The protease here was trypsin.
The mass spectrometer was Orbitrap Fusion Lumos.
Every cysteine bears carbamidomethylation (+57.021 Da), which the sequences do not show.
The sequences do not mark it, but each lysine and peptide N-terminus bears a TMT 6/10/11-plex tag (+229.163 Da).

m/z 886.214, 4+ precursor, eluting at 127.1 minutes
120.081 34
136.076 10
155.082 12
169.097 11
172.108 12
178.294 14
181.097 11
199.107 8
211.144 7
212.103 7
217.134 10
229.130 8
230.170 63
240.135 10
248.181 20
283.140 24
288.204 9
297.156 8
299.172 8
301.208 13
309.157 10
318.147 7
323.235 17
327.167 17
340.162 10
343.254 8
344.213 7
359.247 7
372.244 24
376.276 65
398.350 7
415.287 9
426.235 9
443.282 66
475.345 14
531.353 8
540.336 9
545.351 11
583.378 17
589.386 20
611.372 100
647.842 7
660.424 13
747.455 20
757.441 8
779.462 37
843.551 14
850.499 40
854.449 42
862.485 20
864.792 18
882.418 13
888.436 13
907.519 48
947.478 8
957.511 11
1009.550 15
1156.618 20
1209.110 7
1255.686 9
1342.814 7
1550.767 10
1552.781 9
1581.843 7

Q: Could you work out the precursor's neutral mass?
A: Taking the proton mass 1.00728 off the m/z and then multiplying by 4 gives 3540.827 Da.

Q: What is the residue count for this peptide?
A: A total of 31 residues.

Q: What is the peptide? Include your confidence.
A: AAAPAPAAGPGQMSFTFASPTQVFFDSANVK, very high, 99%

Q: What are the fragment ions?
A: 120.08 imm F, 155.08 GP internal, 169.10 AP internal, 181.10 PT-H2O internal, 199.11 PT internal, 212.10 GPG internal, 230.17 intact tag, 240.14 AAP internal, 283.14 PGQ internal, 297.16 PAAG internal, 301.21 b1, 309.16 PTQ-H2O internal, 327.17 PTQ internal, 340.16 GPGQ internal, 359.25 y1-NH3, 372.24 b2, 376.28 y1, 415.29 a3, 426.24 PTQV internal, 443.28 b3, 475.35 y2, 540.34 b4, 583.38 a5, 589.39 y3, 611.37 b5, 660.42 y4, 747.46 y5, 779.46 b7, 850.50 b8, 862.49 y6, 907.52 b9, 1009.55 y7, 1156.62 y8, 1255.69 y9, 1581.84 y12

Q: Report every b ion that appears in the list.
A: b1, b2, b3, b4, b5, b7, b8 and b9.

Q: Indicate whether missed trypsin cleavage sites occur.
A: No missed sites.

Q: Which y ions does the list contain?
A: y1, y2, y3, y4, y5, y6, y7, y8, y9 and y12.

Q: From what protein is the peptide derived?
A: ATP synthase F(1) complex subunit delta, mitochondrial (Atp5f1d, Q9D3D9), residues 26 to 56.